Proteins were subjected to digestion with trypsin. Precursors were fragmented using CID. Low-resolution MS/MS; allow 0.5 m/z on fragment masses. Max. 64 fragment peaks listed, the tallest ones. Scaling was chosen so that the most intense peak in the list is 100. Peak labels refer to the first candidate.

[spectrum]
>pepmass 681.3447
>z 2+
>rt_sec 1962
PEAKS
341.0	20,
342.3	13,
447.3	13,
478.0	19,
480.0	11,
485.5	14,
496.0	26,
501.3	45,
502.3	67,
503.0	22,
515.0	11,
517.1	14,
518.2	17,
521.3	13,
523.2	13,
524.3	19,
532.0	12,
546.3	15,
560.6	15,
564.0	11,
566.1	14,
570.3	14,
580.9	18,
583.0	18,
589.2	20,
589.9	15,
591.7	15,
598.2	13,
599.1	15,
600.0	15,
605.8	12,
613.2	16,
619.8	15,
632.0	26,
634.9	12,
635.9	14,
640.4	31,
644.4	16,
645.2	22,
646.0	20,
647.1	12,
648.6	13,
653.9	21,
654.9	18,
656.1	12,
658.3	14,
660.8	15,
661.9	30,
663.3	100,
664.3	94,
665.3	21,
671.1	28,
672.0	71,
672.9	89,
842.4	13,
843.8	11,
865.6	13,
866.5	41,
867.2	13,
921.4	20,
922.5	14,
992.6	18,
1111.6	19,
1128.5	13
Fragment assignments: 447.3: y4; 518.2: y5; 921.4: y8; 992.6: y9; 1128.5: b11; 1111.6: b11-NH3; 342.3: a4; 672.0: parent-H2O^2; 922.5: y8+i
Ranked matches:
#1 IANAAQQM[Oxidation]ANVSK, almost certain
Modifications: oxidation on M8
Matched intensity: 14%
Bond coverage: 5 of 12
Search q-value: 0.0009
Stretches of unproven order: I1-A4, Q6-M8, N10-V11, S12-K13